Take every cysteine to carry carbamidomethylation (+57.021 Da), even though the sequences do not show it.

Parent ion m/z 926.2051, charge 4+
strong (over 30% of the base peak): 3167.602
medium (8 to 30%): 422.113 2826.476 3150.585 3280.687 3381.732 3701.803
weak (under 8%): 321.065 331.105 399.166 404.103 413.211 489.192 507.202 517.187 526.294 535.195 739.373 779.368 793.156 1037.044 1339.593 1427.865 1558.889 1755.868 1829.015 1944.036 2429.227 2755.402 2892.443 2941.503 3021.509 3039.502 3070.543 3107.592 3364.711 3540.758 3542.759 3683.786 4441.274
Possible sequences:
  CCTLPEDQRLPCVEDYLSAILNRVCLLHEK | 90%
Modifications: only the fixed ones | Calculated mass: 3700.7834 Da | Bond coverage: 12 of 29 | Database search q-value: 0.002 | From protein: Albumin (Alb, P07724) | Protein positions: 461-490 | Species: Mus musculus | Precursor neutral mass: 3700.791 Da | Order not fixed by the main ion series: Q8-L10, P11-V13, Y16-L26, H28-K30
Annotation: y26 = 3167.602, y28 = 3381.732, y27 = 3280.687, y23 = 2826.476, b3 = 422.113, y26-NH3 = 3150.585, p = 3701.803, b3-H2O = 404.103, b4-H2O = 517.187, b2 = 321.065, y20 = 2429.227, y25 = 3070.543, b4 = 535.195, y15 = 1829.015, y24 = 2941.503, y3 = 413.211, y28-NH3 = 3364.711, a4 = 507.202, y16 = 1944.036, internal-PEDQRL = 739.373, y17²⁺ = 1037.044, y4 = 526.294

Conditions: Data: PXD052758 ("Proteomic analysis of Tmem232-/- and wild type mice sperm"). Sample species: Mus musculus. Sample details: material: sperm from caudal epididymis; time: 8 weeks old; multiplexed genotypes: Tmem232 knockout and wild type. The digesting enzyme was trypsin. The mass spectrometer used for acquisition was timsTOF Pro. Where isotope peaks gave a fragment's charge, it was converted to its singly charged m/z.